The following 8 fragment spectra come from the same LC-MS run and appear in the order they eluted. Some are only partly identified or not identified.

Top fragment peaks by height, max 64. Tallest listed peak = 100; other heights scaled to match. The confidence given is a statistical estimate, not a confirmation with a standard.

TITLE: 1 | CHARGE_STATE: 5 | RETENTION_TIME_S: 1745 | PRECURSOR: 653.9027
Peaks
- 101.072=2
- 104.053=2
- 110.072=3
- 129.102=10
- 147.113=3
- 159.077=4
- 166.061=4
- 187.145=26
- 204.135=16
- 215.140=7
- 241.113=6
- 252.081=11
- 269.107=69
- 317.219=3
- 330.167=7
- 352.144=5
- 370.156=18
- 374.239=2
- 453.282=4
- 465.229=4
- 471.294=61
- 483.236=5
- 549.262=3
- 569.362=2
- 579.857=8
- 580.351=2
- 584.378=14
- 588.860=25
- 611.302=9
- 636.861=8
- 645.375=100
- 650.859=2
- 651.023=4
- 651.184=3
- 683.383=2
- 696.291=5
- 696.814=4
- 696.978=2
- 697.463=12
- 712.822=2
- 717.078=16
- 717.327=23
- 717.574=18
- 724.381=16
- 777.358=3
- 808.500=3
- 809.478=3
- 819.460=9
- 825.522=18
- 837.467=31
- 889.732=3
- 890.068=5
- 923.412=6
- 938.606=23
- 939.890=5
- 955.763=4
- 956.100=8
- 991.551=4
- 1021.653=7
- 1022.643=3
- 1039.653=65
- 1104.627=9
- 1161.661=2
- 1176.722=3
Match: TLDAPTDEFVGLKGGEDEPHEHNPMMGWR
Chance of being right: 90%
Matched intensity: 11%
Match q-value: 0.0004
Organism: Methanococcus maripaludis
Order taken from the database: T1-L2, D7-K13, G14-N23, P24-M25, M26-R29
Fragment annotation: {"imm. M": 104.053, "imm. H": 110.072, "a2": 187.145, "b2": 215.140, "b3": 330.167, "y4": 549.262, "y6": 777.358, "y23+++": 889.732, "y23+++ isotope": 890.068, "y24+++": 923.412, "y16++": 939.890, "y25+++": 955.763, "y25+++ isotope": 956.100}
Probable second peptide in the scan: MHTLQLLPGIGK (2+), giving y1 147.113, y2 204.135, b2 269.107, y3 317.219, b3 370.156, y4 374.239, y5 471.294, y6 584.378, b5 611.302, y7 697.463, b6 724.381, y8 825.522, b7 837.467, y9 938.606, y10 1039.653, b10 1104.627, y11 1176.722

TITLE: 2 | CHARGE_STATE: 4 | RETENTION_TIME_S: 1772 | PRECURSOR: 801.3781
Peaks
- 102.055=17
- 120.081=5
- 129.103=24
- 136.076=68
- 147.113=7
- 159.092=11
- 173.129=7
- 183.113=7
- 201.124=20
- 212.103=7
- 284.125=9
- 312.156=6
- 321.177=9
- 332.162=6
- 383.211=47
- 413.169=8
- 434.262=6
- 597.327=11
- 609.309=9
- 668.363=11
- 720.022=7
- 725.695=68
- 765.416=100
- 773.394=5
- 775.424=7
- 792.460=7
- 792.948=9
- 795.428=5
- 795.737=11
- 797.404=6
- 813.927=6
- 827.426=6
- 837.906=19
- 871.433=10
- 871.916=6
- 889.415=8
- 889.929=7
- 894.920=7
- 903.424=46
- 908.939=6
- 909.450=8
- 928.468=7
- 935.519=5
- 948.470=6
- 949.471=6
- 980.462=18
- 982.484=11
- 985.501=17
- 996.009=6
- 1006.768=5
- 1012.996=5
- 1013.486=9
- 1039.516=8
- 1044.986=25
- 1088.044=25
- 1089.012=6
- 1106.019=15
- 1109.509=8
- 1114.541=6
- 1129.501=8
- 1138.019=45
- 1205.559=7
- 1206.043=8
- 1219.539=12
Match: WAEAM[+15.9949]REISGRLEEMPGEEGYPAYLSSK
Chance of being right: 90%
Matched intensity: 64%
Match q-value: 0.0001
Organism: Methanococcus maripaludis
Order taken from the database: W1-E14, P16-G17
Fragment annotation: {"imm. E": 102.055, "y1-H2O": 129.103, "imm. Y": 136.076, "y1": 147.113, "imm. W": 159.092, "IS-CO internal": 173.129, "IS-H2O internal": 183.113, "IS internal": 201.124, "PGE internal": 284.125, "y3": 321.177, "YPA internal": 332.162, "y7++": 383.211, "PGEE internal": 413.169, "y4": 434.262, "y5": 597.327, "y6": 668.363, "y7": 765.416, "b14++": 837.906, "b15-NH3++": 894.920, "b15++": 903.424, "y8": 928.468, "b17++": 980.462, "y9": 985.501, "b18++": 1044.986, "b19++": 1109.509, "y10": 1114.541, "b10-H2O": 1129.501, "b20++": 1138.019, "b21++": 1219.539}

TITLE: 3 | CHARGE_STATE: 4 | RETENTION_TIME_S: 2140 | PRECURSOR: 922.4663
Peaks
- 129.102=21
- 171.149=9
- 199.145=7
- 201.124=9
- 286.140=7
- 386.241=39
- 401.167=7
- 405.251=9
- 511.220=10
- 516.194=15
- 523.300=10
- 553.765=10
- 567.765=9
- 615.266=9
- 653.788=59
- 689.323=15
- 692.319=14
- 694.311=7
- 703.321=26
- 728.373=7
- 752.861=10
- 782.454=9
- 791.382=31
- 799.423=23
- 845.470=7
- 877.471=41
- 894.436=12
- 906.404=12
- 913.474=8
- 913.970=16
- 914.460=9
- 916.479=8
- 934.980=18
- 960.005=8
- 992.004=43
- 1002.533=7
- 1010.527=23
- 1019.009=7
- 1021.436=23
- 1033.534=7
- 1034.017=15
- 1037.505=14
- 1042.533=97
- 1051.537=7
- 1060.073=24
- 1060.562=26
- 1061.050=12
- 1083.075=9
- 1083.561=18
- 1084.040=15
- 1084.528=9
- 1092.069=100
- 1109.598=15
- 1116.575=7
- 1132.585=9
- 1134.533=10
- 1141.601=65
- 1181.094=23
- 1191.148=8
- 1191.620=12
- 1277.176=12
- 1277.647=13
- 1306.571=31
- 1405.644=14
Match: GMDKM[+15.9949]LVDDLGDVVVTNDGVTILREM[+15.9949]SVEHPAAK
Chance of being right: 55%
Alternative assignments: GM[+15.9949]DKMLVDDLGDVVVTNDGVTILREM[+15.9949]SVEHPAAK (prob. 35%)
These differ only in where the modification sits.
Fragment annotation (best match): {"y1-H2O": 129.102, "VV-CO internal": 171.149, "VV internal": 199.145, "y2-NH3": 201.124, "DLG internal": 286.140, "y4": 386.241, "DDLG internal": 401.167, "b9++": 511.220, "y5": 523.300, "b10++": 567.765, "b12++": 653.788, "b6": 692.319, "b13-H2O++": 694.311, "b13++": 703.321, "y20+++": 728.373, "b14++": 752.861, "b7": 791.382, "y14++": 799.423, "y16-CH4SO++": 845.470, "y16++": 877.471, "b8": 906.404, "y17++": 934.980, "y18-CH4SO++": 960.005, "y18++": 992.004, "y19-CH4SO++": 1010.527, "b9": 1021.436, "y19-H2O++": 1033.534, "y19-NH3++": 1034.017, "y19++": 1042.533, "y20-H2O++": 1083.075, "y20-NH3++": 1083.561, "y20++": 1092.069, "y21-CH4SO++": 1109.598, "y21-H2O++": 1132.585, "b10": 1134.533, "y21++": 1141.601, "y22++": 1191.148, "y24++": 1277.176, "b12": 1306.571, "b13": 1405.644}

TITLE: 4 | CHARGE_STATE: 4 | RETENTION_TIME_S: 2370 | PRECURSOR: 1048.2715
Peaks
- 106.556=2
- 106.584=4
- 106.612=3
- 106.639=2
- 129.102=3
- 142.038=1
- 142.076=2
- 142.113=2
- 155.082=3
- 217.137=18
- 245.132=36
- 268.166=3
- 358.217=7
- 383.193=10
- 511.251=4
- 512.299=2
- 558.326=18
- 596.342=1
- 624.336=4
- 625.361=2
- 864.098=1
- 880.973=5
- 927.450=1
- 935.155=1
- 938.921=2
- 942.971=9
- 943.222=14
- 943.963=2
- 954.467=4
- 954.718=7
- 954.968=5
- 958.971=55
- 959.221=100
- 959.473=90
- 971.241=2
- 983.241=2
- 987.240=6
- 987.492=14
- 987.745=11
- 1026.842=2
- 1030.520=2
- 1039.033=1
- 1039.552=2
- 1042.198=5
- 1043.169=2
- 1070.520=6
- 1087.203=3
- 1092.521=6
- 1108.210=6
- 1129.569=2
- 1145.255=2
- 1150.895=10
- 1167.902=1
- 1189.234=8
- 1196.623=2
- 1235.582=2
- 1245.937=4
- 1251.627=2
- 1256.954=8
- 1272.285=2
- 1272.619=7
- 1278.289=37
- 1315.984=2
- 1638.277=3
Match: MLIPGLDGAIM[+15.9949]EMNVGEERELDLTAENAFGKRDPSQVK
Chance of being right: 45%
Alternative assignments: MLIPGLDGAIMEM[+15.9949]NVGEERELDLTAENAFGKRDPSQVK (prob. 40%)
These differ only in where the modification sits.
Organism: Methanococcus maripaludis
Fragment annotation (best match): {"y1-H2O": 129.102, "a2": 217.137, "b2": 245.132, "IPG internal": 268.166, "b3": 358.217, "PGLD internal": 383.193, "PGLDGA internal": 511.251, "y5": 558.326, "y16++": 880.973, "y35++++": 958.971, "y35++++ isotope": 959.221, "y35++++ 2nd isotope": 959.473, "y36++++": 987.240, "y36++++ isotope": 987.492, "y36++++ 2nd isotope": 987.745, "y28+++": 1070.520, "b20-H2O++": 1092.521, "y29+++": 1108.210, "y31+++": 1150.895, "y32+++": 1189.234, "y34+++": 1245.937, "y35+++": 1278.289, "y36+++": 1315.984}

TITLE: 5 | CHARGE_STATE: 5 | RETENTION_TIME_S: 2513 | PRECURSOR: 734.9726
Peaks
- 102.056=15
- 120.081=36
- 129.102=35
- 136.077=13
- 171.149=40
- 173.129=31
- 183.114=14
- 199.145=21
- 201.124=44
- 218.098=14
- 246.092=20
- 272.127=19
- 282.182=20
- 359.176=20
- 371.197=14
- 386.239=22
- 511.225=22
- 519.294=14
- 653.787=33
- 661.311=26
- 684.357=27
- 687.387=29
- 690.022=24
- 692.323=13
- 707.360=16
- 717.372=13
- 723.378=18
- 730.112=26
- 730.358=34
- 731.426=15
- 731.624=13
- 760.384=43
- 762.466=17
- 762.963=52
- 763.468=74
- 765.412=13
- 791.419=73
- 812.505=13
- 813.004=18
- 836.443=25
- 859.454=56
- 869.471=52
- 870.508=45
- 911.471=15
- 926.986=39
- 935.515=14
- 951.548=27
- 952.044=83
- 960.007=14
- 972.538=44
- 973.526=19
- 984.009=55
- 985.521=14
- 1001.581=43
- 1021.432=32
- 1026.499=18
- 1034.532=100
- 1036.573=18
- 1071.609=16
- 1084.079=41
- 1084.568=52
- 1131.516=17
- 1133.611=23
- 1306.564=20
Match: GMDKM[+15.9949]LVDDLGDVVVTNDGVTILREMSVEHPAAK
Chance of being right: 55%
Alternative assignments: GM[+15.9949]DKMLVDDLGDVVVTNDGVTILREMSVEHPAAK (prob. 35%)
These differ only in where the modification sits.
Fragment annotation (best match): {"imm. E": 102.056, "y1-H2O": 129.102, "y2-NH3": 201.124, "GDV internal": 272.127, "y4": 386.239, "b9++": 511.225, "b12++": 653.787, "y12++": 684.357, "y19+++": 690.022, "b6": 692.323, "y14++": 791.419, "y16++": 869.471, "y17++": 926.986, "y18++": 984.009, "b9": 1021.432, "y19++": 1034.532, "y20++": 1084.079, "y21++": 1133.611, "b12": 1306.564}

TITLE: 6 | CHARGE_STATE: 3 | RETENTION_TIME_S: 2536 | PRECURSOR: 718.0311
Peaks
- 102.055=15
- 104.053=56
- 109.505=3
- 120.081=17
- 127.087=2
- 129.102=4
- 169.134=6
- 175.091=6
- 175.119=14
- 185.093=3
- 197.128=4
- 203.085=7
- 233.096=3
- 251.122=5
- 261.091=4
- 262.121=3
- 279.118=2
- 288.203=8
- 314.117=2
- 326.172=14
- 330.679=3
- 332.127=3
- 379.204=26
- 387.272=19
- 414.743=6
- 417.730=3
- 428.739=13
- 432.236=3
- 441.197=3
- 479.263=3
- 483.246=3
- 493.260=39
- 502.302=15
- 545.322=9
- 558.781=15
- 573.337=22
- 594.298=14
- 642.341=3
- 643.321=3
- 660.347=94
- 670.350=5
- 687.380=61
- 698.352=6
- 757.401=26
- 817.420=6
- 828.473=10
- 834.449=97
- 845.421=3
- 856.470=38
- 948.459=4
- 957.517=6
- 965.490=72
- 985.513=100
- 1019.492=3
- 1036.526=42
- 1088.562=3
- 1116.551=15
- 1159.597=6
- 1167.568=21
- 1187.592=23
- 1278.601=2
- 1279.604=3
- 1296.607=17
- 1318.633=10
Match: RQFLDPVEMAMFNADVIR
Chance of being right: 99%
Matched intensity: 97%
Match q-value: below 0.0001
Organism: Methanococcus maripaludis
Order taken from the database: R1-F3
Fragment annotation: {"imm. E": 102.055, "imm. M": 104.053, "imm. F": 120.081, "PV-CO internal": 169.134, "MA-CO internal": 175.091, "y1": 175.119, "PV internal": 197.128, "MA internal": 203.085, "EM-CO internal": 233.096, "MF-CO internal": 251.122, "EM internal": 261.091, "FN internal": 262.121, "MF internal": 279.118, "y2": 288.203, "EMA-H2O internal": 314.117, "LDP internal": 326.172, "b5++": 330.679, "EMA internal": 332.127, "b6++": 379.204, "y3": 387.272, "y7++": 417.730, "b7++": 428.739, "b3": 432.236, "DPVE internal": 441.197, "y8++": 483.246, "b8++": 493.260, "y4": 502.302, "b4": 545.322, "b9++": 558.781, "y5": 573.337, "b10++": 594.298, "b5-H2O": 642.341, "b5-NH3": 643.321, "b5": 660.347, "y6-NH3": 670.350, "y6": 687.380, "b6": 757.401, "y7-NH3": 817.420, "a7": 828.473, "y7": 834.449, "b7": 856.470, "y8-NH3": 948.459, "a8": 957.517, "y8": 965.490, "b8": 985.513, "y9-NH3": 1019.492, "y9": 1036.526, "a9": 1088.562, "b9": 1116.551, "a10": 1159.597, "y10": 1167.568, "b10": 1187.592, "y11-H2O": 1278.601, "y11-H2O isotope": 1279.604, "y11": 1296.607, "b11": 1318.633}

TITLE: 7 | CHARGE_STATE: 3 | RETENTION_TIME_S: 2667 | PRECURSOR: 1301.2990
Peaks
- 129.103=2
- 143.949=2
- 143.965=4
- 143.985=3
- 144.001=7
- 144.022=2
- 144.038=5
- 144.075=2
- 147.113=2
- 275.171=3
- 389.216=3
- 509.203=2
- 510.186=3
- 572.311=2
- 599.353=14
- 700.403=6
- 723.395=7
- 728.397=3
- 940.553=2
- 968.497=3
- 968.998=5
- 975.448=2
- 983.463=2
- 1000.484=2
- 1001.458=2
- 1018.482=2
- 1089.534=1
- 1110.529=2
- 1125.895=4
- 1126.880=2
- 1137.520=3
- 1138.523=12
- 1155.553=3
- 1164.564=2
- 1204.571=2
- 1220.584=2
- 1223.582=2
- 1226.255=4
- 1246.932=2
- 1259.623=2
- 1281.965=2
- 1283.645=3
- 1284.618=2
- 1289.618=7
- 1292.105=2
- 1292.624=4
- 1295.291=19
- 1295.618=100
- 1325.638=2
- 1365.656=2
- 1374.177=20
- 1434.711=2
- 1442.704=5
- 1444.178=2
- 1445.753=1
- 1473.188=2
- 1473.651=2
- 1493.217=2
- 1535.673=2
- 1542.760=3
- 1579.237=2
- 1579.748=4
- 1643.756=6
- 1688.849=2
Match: QPGEDYKTVHPPLEEMDFVEDYARDLVEPLNGAK
Chance of being right: 90%
Matched intensity: 74%
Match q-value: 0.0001
Organism: Methanococcus maripaludis
Order taken from the database: Q1-P2, G3-K7, T8-V9, P12-L13, E14-D17, F18-D21, Y22-D25, L26-V27, P29-L30, G32-A33
Fragment annotation: {"y1-H2O": 129.103, "y1": 147.113, "y3": 275.171, "y4": 389.216, "b5-H2O": 509.203, "b5-NH3": 510.186, "y6": 599.353, "y13++": 723.395, "y7": 728.397, "y9": 940.553, "y17++": 968.497, "y17++ isotope": 968.998, "b17-NH3++": 975.448, "b9-H2O": 1000.484, "b9-NH3": 1001.458, "b9": 1018.482, "b10-H2O": 1137.520, "b10-NH3": 1138.523, "b10": 1155.553, "y21++": 1220.584, "y32+++": 1226.255, "p-H2O+++": 1295.291, "p-NH3+++": 1295.618, "y23++": 1325.638, "y24-NH3++": 1365.656, "y24++": 1374.177, "y25++": 1442.704, "y27++": 1542.760, "b27-NH3++": 1579.237, "b27-NH3++ isotope": 1579.748, "b28-NH3++": 1643.756}

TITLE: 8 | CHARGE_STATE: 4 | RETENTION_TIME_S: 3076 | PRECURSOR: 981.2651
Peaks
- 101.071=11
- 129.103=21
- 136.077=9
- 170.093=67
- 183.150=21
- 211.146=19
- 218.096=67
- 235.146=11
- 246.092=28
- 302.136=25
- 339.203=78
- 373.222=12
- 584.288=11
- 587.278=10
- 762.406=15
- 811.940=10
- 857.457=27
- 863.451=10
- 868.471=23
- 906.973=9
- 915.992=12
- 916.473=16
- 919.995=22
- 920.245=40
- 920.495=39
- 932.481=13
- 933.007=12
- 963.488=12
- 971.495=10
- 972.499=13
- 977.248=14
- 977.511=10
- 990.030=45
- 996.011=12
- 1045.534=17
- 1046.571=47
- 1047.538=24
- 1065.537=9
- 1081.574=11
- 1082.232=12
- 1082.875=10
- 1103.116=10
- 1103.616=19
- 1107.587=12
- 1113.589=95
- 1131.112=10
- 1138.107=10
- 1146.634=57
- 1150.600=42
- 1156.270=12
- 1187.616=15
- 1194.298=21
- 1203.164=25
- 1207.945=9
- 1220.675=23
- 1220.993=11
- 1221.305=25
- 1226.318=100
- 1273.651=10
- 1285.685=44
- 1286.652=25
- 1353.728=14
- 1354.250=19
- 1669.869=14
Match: NMPLQPDYEKSDVISILNELVGEYDRSKIESLVK
Chance of being right: 90%
Matched intensity: 64%
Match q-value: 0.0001
Organism: Methanococcus maripaludis
Order taken from the database: N1-M2, P3-L4, P6-K10, S11-V13, G22-K34
Fragment annotation: {"imm. Q": 101.071, "y1-H2O": 129.103, "imm. Y": 136.077, "PL-CO internal": 183.150, "PL internal": 211.146, "a2": 218.096, "b2": 246.092, "SDV internal": 302.136, "PLQ internal": 339.203, "b5": 584.288, "y13++": 762.406, "y14++": 811.940, "y15++": 868.471, "y32++++": 919.995, "y32++++ isotope": 920.245, "y32++++ 2nd isotope": 920.495, "y16++": 933.007, "b17-H2O++": 963.488, "b17++": 972.499, "y17++": 990.030, "y18++": 1046.571, "y19++": 1103.116, "y19++ isotope": 1103.616, "y29+++": 1113.589, "y20-NH3++": 1138.107, "y20++": 1146.634, "b20++": 1150.600, "y30+++": 1156.270, "y21++": 1203.164, "y32+++": 1226.318, "y24++": 1353.728, "y29++": 1669.869}

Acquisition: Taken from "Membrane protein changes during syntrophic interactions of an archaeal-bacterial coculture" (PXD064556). Organisms in this study: Nitratidesulfovibrio vulgaris str. Hildenborough and Methanococcus maripaludis S2. Sample conditions: treatment: monoculture; material: whole cells; medium: CCMA medium, anaerobic, 37 °C; time: stationary phase. enzyme=trypsin. Which instrument and fragmentation? Orbitrap Exploris 480 and HCD.